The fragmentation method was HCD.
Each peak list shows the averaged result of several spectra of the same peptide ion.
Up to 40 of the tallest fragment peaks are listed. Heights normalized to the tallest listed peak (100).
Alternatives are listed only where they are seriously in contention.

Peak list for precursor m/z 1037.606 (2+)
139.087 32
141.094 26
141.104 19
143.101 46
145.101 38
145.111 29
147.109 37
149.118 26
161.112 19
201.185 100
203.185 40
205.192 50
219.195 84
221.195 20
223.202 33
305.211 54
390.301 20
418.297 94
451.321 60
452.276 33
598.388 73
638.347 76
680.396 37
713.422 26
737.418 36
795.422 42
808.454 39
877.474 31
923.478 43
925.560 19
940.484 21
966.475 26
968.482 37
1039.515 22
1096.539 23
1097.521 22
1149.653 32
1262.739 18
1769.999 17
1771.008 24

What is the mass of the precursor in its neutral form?
By the relation M = (m/z − 1.00728) × 2, M is 2073.197 Da.

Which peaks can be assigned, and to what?
305.211 = tag ion, 390.301 = a1, 418.297 = b1, 451.321 = y1, 598.388 = y2, 680.396 = b3, 713.422 = y3, 795.422 = b4, 923.478 = b6, 925.560 = y5, 1149.653 = b8, 1262.739 = b9

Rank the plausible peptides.
[iTRAQ8plex]-LFDDAGLILVDFK[iTRAQ8plex]
Reliability: 0.99

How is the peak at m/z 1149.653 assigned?
m/z 1149.653 corresponds to b8, i.e. the first 8 residues (LFDDAGLI), charge 1+.

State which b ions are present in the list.
b1, b3, b4, b6, b8 and b9.

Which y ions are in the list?
y1, y2, y3 and y5.

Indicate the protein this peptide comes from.
Phosphoribosylaminoimidazole-succinocarboxamide synthase (purC, P0A7D7), residues 165 to 177.